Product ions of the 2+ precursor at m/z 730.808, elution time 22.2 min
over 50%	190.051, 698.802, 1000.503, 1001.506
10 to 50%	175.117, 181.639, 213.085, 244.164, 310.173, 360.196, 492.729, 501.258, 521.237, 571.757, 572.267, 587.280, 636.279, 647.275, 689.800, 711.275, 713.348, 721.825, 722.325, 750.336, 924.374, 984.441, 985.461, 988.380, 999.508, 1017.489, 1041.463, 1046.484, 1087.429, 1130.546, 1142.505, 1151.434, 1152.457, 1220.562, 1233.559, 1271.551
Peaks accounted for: 310.173: y2 +YK, 587.280: y4 +NY, 750.336: y5 +Y, 984.441: y7 +PH, 492.729: y7^2, 1041.463: y8 +G, 521.237: y8^2, 1142.505: y9 +T, 571.757: y9^2, 1271.551: y10 +E, 636.279: y10^2, 190.051: b1 +(+42.01)-M(+15.99), 711.275: b6, 988.380: b8 +YN, 1151.434: b9 +Y, 647.275: b6-64, 924.374: b8-64, 1087.429: b9-64, 698.802: parent-64^2
Best match: (+42.01)-M(+15.99)ETGPHYNYYK 99%
Modifications: acetylation on the N-terminus and oxidation on M1 | Chemical formula: C66H89N15O21S | Share of listed intensity explained: 50% | Bonds covered: 8 of 10 | Observed mass: 1459.601 Da | Stretches of unproven order: P5-H6, Y10-K11

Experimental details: Sample origin: Saccharomyces cerevisiae. Sample conditions: strain: BY4741; material: isolated vacuoles; genotype: vps35 deletion; time: stationary phase. The digesting enzyme was trypsin. Instrument: Orbitrap Eclipse (fragmentation by HCD).